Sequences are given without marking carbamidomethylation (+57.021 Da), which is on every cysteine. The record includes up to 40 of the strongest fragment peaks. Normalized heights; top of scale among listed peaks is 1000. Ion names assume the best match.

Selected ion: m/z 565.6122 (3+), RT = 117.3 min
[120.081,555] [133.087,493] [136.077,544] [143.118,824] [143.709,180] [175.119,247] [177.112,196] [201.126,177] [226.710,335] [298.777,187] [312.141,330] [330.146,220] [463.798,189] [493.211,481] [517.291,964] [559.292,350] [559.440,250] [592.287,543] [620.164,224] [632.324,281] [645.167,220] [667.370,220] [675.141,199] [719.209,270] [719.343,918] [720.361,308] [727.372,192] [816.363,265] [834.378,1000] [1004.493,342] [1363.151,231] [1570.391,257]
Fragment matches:
m/z 175.12: y1 +R
m/z 517.29: y4 +GWV
m/z 632.32: y5 +D
m/z 719.34: y6 +S
m/z 834.38: y7 +D
m/z 1004.49: y9 +GI
m/z 330.15: b3 +PMT
m/z 493.21: b4 +Y
m/z 592.29: b5 +V
m/z 816.36: y7-H2O
m/z 312.14: b3-H2O
m/z 136.08: imm. Y
Match: PMTYVVGIDSDGWVR
Match probability: 99%
Modified residues: none
Calculated monoisotopic mass: 1693.8134 Da
Bonds covered: 9 of 14
Taxon: Homo sapiens
Precursor neutral mass: 1693.815 Da

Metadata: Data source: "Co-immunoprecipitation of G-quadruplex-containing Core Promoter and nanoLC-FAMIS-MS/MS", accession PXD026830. The analysed material came from Homo sapiens. Sample details: strain: HEK293T; material: nuclear extract; extract: pull-down with biotinylated G4-containing core promoter DNA; treatment: vehicle (DMSO). Enzymatic digestion was performed using trypsin. Tandem mass spectra were obtained on Orbitrap Exploris 480 by means of HCD fragmentation.